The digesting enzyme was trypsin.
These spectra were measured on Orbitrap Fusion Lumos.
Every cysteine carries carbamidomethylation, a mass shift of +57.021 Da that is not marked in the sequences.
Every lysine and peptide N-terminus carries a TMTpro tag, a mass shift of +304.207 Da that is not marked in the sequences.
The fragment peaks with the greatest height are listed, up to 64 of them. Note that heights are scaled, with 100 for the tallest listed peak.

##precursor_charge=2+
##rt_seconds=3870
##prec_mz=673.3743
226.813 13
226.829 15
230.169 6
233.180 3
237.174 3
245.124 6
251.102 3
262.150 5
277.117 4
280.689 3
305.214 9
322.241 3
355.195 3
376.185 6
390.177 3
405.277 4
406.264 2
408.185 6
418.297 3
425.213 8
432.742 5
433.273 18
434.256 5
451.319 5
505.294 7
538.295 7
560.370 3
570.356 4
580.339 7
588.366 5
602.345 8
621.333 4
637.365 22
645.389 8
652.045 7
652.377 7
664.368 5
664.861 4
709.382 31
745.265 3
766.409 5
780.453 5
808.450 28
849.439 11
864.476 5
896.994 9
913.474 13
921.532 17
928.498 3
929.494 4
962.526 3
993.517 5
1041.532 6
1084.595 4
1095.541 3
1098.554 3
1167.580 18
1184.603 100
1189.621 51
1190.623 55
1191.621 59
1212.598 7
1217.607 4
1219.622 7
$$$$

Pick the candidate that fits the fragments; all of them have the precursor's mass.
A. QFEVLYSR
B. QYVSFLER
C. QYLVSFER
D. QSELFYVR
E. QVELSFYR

A; QFEVLYSR. Ion types: b and y; matched: 12 for A, 3 for B, 2 for C, 2 for D and 2 for E.

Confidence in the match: near certain, 99%
Peak annotations:
m/z 262.150: y2
m/z 425.213: y3
m/z 538.295: y4
m/z 637.365: y5
m/z 766.409: y6
m/z 913.474: y7
m/z 433.273: b1
m/z 580.339: b2
m/z 709.382: b3
m/z 808.450: b4
m/z 921.532: b5
m/z 1084.595: b6
m/z 245.124: y2-17
m/z 408.185: y3-17
m/z 405.277: a1
m/z 780.453: a4
m/z 664.368: precursor-18^2
m/z 664.861: precursor-17^2
m/z 376.185: internal FEV
m/z 305.214: tag ion